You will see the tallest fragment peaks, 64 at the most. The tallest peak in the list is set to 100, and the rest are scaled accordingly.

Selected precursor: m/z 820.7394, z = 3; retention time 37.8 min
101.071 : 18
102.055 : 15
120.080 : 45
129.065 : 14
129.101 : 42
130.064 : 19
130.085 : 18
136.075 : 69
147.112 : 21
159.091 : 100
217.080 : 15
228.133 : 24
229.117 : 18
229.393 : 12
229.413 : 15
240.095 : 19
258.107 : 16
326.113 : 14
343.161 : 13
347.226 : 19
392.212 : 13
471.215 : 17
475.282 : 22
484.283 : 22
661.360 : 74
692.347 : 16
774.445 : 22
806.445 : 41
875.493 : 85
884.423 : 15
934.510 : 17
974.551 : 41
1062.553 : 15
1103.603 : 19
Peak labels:
147.112: y1
347.226: y3
475.282: y4
661.360: y5
774.445: y6
875.493: y7
974.551: y8
1103.603: y9
228.133: b2
343.161: b3
884.423: b8
129.101: y1-H2O
130.085: y1-NH3
217.080: int(SE)
229.117: int(EV)
240.095: int(EQ-H2O)
258.107: int(EQ)
101.071: imm Q
102.055: imm E
159.091: imm W
Rank 1: VQDAQGVWSEEQEVTIWQSIK
Est. probability: 99%
Modifications: none; Calculated mass: 2459.1969 Da; Mass error: -0.2 ppm; Matched intensity: 65%; Backbone bonds with an ion: 11 of 20; Stretches of unproven order: V1-Q2, A4-W8, S9-Q12, S19-I20

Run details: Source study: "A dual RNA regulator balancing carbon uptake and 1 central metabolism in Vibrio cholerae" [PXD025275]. The sample was obtained from Vibrio cholerae O1 biovar El Tor str. N16961. Conditions of this sample: material: cell lysate immunoprecipitate; genotype: wild type with SPA-tagged vcdP over-expression plasmid; treatment: anti-FLAG pull-down; medium: LB; time: mid-log phase. The enzyme used for digestion was trypsin. The peptide ions were fragmented by HCD; the mass spectrometer was Q Exactive Plus.